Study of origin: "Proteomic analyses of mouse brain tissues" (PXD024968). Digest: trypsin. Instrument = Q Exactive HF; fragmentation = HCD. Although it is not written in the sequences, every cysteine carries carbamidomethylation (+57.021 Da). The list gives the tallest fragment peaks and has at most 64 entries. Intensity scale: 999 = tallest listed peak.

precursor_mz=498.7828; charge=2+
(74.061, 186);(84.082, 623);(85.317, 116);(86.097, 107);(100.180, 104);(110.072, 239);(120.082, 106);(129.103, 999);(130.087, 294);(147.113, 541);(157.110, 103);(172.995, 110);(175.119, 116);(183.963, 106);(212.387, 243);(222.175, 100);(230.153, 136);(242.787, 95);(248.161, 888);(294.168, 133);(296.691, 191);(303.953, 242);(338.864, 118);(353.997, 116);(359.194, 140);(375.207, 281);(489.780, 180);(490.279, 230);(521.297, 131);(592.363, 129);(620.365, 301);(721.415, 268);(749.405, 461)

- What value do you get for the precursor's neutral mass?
  Using (m/z − 1.00728) × 2, the mass is 995.551 Da.

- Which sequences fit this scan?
  RHGLGVETK (99%)

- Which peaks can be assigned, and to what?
  147.113 y1 | 248.161 y2 | 294.168 b2 | 521.297 b5 | 620.365 b6 | 749.405 b7 | 375.207 b7^2 | 129.103 y1-H2O | 130.087 y1-NH3 | 230.153 y2-H2O | 359.194 y3-H2O | 721.415 a7 | 489.780 parent-H2O^2 | 74.061 imm T | 84.082 imm K-NH3 | 86.097 imm L/I | 110.072 imm H